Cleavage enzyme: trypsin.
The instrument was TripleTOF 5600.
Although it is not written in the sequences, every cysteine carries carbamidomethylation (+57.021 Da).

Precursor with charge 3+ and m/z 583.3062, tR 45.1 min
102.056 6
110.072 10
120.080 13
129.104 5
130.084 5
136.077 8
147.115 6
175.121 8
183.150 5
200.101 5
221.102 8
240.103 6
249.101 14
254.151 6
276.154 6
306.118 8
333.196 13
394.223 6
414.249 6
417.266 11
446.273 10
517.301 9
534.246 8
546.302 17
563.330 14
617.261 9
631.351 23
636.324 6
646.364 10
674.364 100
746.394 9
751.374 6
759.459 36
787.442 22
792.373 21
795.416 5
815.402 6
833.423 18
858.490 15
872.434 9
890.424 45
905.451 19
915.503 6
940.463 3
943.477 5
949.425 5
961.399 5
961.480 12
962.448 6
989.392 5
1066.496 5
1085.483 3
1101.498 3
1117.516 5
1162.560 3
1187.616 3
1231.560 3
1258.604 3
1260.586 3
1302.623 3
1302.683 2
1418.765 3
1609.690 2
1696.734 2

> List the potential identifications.
RLFEQIAGSDNAISAR (99%)

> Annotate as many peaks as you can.
102.06: imm. E; 120.08: imm. F; 175.12: y1+; 394.22: b6++; 417.27: b3+; 446.27: y4+; 517.30: y5+; 546.30: b4+; 631.35: y6+; 646.36: a5+; 674.36: b5+; 787.44: b6+; 815.40: y8-H2O+; 833.42: y8+; 858.49: b7+; 872.43: y9-H2O+; 890.42: y9+; 915.50: b8+; 943.48: y10-H2O+; 961.48: y10+; 1302.62: b12+

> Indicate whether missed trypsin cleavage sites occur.
1 skipped, after R1.

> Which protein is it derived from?
Calpain 9 (A0A8C1IIP6), residues 523 to 538; the same sequence is also encoded elsewhere (other genes: 8).